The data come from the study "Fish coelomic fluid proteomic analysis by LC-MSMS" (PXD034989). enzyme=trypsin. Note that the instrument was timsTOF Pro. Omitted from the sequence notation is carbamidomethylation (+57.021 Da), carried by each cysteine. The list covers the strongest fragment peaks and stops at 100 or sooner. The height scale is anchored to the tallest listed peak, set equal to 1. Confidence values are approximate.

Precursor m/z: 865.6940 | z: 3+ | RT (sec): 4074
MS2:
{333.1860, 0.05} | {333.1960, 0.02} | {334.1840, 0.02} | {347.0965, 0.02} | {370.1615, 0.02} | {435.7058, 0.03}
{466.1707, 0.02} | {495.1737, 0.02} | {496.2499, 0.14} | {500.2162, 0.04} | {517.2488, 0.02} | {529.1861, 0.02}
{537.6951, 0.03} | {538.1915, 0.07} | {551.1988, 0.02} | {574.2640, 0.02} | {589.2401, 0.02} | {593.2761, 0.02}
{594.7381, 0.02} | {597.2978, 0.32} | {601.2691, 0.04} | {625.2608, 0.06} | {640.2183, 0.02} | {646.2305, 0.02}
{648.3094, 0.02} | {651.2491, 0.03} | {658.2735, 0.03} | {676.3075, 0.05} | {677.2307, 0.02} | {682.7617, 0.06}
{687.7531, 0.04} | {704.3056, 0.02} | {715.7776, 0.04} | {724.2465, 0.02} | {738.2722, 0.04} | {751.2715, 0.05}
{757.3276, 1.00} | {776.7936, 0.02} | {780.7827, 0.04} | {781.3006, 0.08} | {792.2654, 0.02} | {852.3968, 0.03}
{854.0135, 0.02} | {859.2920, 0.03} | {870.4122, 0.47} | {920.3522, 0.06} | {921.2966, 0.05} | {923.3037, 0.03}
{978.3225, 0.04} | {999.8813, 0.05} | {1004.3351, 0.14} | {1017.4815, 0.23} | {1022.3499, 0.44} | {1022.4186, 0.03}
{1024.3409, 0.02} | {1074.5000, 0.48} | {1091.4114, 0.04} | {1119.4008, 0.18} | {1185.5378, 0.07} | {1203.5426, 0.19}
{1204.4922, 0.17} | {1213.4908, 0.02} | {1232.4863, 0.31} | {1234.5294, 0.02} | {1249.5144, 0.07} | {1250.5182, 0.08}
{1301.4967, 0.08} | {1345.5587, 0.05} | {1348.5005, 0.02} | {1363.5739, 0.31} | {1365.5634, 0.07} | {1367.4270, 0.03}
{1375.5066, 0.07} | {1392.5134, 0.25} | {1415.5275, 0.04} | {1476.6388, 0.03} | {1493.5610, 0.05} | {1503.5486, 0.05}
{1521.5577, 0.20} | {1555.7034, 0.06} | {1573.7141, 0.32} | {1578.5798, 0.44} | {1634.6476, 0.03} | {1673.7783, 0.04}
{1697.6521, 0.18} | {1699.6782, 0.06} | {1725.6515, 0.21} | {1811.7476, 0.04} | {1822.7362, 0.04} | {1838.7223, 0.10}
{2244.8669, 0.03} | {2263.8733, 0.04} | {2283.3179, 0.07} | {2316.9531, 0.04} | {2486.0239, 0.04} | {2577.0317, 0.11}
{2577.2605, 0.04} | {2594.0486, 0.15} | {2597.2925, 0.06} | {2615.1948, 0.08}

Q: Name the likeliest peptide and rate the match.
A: YDCTHDETPLCEGFLCTYTGR
Confidence: 0.99
Close rivals: none

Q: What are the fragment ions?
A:
333.1860: y3
370.1615: y6-H2O²⁺
435.7058: y7²⁺
496.2499: y4
500.2162: int(PLCE)
551.1988: b9-H2O²⁺
597.2978: y5
677.2307: b5
687.7531: b11-H2O²⁺
704.3056: int(PLCEGF)
757.3276: y6
780.7827: b13-H2O²⁺
792.2654: b6
852.3968: y7-H2O
870.4122: y7
921.2966: b7
999.8813: b16²⁺
1004.3351: b8-H2O
1017.4815: y8
1022.3499: b8
1074.5000: y9
1091.4114: a9
1119.4008: b9
1185.5378: y10-H2O
1203.5426: y10
1204.4922: a10
1232.4863: b10
1345.5587: y11-H2O
1363.5739: y11
1392.5134: b11
1493.5610: a12
1503.5486: b12-H2O
1521.5577: b12
1555.7034: y13-H2O
1573.7141: y13
1578.5798: b13
1697.6521: a14
1725.6515: b14
1838.7223: b15
2244.8669: b18-H2O
2316.9531: y19

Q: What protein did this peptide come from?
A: Complement component C8 beta chain (c8b, Q90X85, Oncorhynchus mykiss), residues 108 to 128; number of other genes with the same peptide: 8.

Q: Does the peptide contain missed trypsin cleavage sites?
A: None.